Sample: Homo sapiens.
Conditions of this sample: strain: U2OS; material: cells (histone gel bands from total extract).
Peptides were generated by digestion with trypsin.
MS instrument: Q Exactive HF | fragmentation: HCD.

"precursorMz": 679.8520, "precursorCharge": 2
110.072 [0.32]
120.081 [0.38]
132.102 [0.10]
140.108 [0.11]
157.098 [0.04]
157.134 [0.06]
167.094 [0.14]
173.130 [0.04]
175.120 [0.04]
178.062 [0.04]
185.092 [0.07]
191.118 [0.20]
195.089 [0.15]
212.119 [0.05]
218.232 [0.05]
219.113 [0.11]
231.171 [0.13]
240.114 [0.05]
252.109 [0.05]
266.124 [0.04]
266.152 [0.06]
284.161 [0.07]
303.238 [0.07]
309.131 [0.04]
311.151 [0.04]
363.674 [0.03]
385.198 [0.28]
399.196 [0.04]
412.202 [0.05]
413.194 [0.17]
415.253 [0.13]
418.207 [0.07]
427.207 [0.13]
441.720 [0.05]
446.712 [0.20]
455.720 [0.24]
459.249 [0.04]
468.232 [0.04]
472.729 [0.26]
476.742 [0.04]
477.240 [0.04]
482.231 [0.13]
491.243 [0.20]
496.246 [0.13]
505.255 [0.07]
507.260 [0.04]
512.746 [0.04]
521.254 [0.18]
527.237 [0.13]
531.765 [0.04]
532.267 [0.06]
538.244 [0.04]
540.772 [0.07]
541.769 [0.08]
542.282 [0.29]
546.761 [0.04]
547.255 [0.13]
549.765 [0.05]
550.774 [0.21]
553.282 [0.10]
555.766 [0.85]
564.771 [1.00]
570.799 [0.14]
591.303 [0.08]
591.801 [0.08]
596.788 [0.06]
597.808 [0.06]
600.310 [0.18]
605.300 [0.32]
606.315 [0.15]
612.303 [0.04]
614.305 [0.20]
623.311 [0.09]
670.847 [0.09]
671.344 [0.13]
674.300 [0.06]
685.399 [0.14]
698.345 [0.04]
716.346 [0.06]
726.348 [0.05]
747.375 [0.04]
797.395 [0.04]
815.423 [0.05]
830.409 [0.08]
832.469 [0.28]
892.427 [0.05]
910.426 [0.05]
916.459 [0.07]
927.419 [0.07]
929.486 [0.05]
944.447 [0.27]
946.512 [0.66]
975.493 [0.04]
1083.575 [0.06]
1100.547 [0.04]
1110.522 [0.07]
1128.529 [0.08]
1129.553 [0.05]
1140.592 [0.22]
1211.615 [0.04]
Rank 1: FAGHNFRNPSVL
Certainty: firm, 99%
Mods: none
Precursor error: +0.2 ppm
Explained intensity: 69%
Backbone bonds with an ion: 11 of 11
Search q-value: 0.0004
Protein: Gamma-enolase (ENO2, P09104)
Taxon: Homo sapiens
Fragment matches: 132.102 y1, 231.171 y2, 415.253 y4, 685.399 y6, 832.469 y7, 946.512 y8, 1083.575 y9, 542.282 y9²⁺, 1140.592 y10, 570.799 y10²⁺, 1211.615 y11, 606.315 y11²⁺, 219.113 b2, 413.194 b4, 527.237 b5, 674.300 b6, 830.409 b7, 944.447 b8, 472.729 b8²⁺, 521.254 b9²⁺, 1128.529 b10, 564.771 b10²⁺, 614.305 b11²⁺, 929.486 y8-NH3, 597.808 y11-NH3²⁺, 927.419 b8-NH3, 512.746 b9-NH3²⁺, 1110.522 b10-H2O, 555.766 b10-H2O²⁺, 605.300 b11-H2O²⁺, 191.118 a2, 385.198 a4, 916.459 a8, 1100.547 a10, 670.847 prec-H2O²⁺, 671.344 prec-NH3²⁺, 157.098 int(PS-CO), 167.094 int(GH-CO), 185.092 int(PS), 195.089 int(GH), 252.109 int(HN), 266.124 int(AGH), 266.152 int(PSV-H2O), 284.161 int(PSV), 309.131 int(GHN), 532.267 int(NFRN), 110.072 immonium H, 120.081 immonium F